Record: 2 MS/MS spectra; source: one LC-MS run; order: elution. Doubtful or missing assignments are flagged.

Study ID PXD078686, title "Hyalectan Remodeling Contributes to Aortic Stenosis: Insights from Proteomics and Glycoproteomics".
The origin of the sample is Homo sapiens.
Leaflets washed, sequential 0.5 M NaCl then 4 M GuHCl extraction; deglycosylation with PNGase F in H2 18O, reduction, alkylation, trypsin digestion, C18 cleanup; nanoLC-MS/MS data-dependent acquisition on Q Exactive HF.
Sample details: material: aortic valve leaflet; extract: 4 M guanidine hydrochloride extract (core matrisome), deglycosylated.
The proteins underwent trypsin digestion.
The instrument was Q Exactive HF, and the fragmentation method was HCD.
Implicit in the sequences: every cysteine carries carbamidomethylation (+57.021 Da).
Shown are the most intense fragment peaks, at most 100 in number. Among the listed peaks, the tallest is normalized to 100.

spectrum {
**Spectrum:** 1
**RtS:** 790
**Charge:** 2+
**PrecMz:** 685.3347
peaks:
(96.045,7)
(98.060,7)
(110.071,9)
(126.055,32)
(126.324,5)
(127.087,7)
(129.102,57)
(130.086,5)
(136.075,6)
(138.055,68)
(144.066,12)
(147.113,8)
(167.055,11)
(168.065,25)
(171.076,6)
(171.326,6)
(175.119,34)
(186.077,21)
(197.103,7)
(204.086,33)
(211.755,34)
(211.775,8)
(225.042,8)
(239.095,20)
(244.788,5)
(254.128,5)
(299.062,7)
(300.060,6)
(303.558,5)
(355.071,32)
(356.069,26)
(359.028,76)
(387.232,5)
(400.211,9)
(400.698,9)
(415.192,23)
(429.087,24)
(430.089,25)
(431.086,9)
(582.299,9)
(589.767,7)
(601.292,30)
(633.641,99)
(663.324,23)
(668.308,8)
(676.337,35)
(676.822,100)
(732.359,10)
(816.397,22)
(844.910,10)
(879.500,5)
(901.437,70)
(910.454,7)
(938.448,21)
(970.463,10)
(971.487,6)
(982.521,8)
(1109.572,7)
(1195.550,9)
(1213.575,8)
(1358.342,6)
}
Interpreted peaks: 676.822 (precursor-NH3++); 175.119 (y1); 415.192 (y4-NH3); 938.448 (b9); 970.463 (y10); 400.211 (b3); 400.698 (y8++); 1195.550 (b12); 197.103 (b2-NH3); 910.454 (a9); 589.767 (b12-NH3++)
Top hit: RGWP[Oxidation]GPP[Oxidation]GTP[Oxidation]GSR (0.35)

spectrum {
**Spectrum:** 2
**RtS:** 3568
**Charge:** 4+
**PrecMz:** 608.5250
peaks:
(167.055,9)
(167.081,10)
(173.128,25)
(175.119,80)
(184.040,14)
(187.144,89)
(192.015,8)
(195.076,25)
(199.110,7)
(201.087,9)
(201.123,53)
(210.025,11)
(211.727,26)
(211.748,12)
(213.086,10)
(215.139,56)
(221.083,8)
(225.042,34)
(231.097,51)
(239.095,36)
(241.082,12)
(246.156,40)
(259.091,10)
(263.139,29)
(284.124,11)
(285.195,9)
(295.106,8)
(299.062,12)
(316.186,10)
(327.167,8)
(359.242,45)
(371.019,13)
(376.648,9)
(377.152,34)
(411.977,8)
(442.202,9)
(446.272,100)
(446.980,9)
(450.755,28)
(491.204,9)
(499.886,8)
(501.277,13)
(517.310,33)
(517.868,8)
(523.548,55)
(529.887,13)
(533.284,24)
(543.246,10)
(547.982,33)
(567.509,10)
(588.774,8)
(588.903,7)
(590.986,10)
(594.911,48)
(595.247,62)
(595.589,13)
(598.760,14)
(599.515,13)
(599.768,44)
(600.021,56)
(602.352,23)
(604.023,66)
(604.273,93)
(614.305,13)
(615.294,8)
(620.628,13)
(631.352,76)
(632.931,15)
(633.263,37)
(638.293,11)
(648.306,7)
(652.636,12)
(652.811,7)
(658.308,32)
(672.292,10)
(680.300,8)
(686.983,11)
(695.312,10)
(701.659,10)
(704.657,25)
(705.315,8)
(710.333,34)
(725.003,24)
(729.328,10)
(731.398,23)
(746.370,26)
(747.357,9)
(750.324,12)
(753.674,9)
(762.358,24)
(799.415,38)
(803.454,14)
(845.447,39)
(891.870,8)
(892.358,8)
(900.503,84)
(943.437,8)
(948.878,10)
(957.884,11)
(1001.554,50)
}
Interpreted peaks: 446.272 (y4); 604.273 (precursor-NH3++++); 175.119 (y1); 631.352 (y6); 604.023 (precursor-H2O++++); 231.097 (a2); 359.242 (y3); 246.156 (y2); 845.447 (y8); 517.310 (y5); 746.370 (y7); 725.003 (y19+++); 614.305 (y11-NH3++); 241.082 (b2-H2O); 957.884 (b16++); 948.878 (b16-H2O++); 259.091 (b2); 891.870 (b15-H2O++); 892.358 (b15-NH3++); 943.437 (y9-NH3)
Top hit: EEAENTLQSFRQDVDNASLAR + a calcium ion in place of two protons (+37.947 Da) (site open) (0.90)